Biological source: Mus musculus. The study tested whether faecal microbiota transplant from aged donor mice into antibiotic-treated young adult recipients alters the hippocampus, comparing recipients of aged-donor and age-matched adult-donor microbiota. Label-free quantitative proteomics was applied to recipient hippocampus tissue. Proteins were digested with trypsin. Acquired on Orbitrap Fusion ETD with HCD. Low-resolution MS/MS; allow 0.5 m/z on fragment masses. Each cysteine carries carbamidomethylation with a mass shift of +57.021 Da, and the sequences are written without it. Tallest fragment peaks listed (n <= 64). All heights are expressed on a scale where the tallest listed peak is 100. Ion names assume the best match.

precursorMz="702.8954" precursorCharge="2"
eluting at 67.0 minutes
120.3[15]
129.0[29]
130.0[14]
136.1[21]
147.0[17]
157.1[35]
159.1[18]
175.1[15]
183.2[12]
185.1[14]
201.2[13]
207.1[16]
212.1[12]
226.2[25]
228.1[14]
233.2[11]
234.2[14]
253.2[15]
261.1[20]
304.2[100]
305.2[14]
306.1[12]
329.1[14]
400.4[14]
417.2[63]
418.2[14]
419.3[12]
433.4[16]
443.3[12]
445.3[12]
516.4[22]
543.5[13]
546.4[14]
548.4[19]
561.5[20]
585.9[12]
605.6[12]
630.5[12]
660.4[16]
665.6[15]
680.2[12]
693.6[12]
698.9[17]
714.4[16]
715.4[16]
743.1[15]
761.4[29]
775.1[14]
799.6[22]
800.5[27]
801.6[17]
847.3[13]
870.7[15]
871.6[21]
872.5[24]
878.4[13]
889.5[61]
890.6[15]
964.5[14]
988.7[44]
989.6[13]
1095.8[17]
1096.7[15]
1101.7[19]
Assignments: y(1) +K at 147.0; y(2) +S at 234.2; y(4) +QA at 433.4; y(5) +Q at 561.5; y(6) +V at 660.4; y(7) +T at 761.4; y(8) +Q at 889.5; y(8)^2 at 445.3; y(9) +V at 988.7; y(10) +L at 1101.7; b(1) +[Carbamyl]-L at 157.1; b(2) +F at 304.2; b(3) +L at 417.2; b(4) +V at 516.4; y(8)-NH3 at 872.5; a(1) or y(1)-H2O at 129.0; Imm-F at 120.3; b(3) M+1 at 418.2; y(8) M+1 at 890.6; y(9) M+1 at 989.6
Sequences that fit:
1. [Carbamyl]-LFLVQTVQQASK: fairly confident
Elemental formula: C63H105N17O19 | Theoretical neutral mass: 1403.7773 Da | Bond coverage: 10 of 11 | Taxon: Mus musculus | Order not shown by the fragments: Q9-A10